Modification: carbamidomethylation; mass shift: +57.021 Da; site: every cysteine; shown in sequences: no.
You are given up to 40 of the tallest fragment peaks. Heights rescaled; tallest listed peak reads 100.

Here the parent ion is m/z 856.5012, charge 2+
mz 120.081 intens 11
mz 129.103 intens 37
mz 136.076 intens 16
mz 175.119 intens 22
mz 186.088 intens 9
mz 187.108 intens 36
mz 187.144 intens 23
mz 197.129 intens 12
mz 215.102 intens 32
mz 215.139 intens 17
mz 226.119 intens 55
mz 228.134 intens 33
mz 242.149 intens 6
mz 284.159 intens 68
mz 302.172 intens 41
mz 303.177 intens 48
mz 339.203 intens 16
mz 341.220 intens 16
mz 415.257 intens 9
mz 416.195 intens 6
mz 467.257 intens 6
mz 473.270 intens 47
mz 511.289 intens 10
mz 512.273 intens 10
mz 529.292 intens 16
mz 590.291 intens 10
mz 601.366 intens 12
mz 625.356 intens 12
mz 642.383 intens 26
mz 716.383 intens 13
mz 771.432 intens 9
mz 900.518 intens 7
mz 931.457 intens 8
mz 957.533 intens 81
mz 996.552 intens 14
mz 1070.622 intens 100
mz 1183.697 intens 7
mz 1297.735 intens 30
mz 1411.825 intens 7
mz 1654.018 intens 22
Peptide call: STLLNIIGALDKPTAGK - secure, 99%
Elemental formula: C76H134N20O24
Calculated mass: 1710.9880 Da
Explained intensity: 70%
Source protein: ABC efflux transporter, ATP-binding protein (NVIE_028580, A0A060HVQ3)
Precursor neutral mass: 1710.988 Da
Assignments: 1070.62 (y11); 957.53 (y10); 284.16 (b3-H2O); 473.27 (y5); 302.17 (b3); 129.10 (y1-H2O); 187.11 (y2-NH3); 228.13 (internal LN); 1297.74 (y13); 642.38 (b6); 187.14 (internal TL-CO); 215.14 (internal TL); 529.29 (b5); 341.22 (internal LLN); 716.38 (y7); 601.37 (y6); 197.13 (internal TL-H2O); 625.36 (b6-NH3); 512.27 (b5-NH3); 511.29 (b5-H2O); 415.26 (b4); 900.52 (y9); 1183.70 (y12); 242.15 (internal IGA)

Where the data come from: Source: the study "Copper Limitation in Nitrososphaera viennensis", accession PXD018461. Species: Nitrososphaera viennensis EN76. Experimental condition: strain: EN76; material: cells; treatment: copper limitation (TETA chelator); time: 13 days; extract: TRIzol protein extract. For digestion, trypsin was used. The measurements were made on Q Exactive Plus. Charge deconvolution was applied to those fragments whose charge was readable.